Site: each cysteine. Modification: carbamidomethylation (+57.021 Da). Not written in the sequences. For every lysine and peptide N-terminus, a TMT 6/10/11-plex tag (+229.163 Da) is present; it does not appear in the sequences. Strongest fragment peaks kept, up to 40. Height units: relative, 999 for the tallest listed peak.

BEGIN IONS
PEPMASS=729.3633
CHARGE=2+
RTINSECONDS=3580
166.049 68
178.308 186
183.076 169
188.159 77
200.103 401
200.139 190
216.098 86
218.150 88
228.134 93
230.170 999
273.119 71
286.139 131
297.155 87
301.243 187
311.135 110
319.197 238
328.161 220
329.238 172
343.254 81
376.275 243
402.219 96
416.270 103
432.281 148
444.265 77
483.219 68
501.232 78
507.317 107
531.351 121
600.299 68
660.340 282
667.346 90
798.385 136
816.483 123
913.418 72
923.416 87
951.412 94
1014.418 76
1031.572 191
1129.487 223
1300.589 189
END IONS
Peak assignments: {"376.275": "y1", "507.317": "y2", "667.346": "y3", "798.385": "y4", "913.418": "y5", "1129.487": "y7", "329.238": "b1", "416.270": "b2", "660.340": "b4", "951.412": "b6", "301.243": "a1", "923.416": "a6", "230.170": "cleaved tag"}
Candidate: VSEDMCMK - high, 99%
Monoisotopic mass: 1456.7130 Da | Precursor mass error: -0.6 ppm | From protein: Lambda-crystallin homolog (Cryl1, Q99KP3) | Protein's organism: Mus musculus | Measured neutral mass: 1456.712 Da | Stretches of unproven order: none

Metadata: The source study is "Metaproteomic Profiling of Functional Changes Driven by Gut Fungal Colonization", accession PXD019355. Biological source: Mus musculus. Sample details: material: jejunal tissue. The sample was digested using trypsin. Acquired on Orbitrap Fusion Lumos with HCD.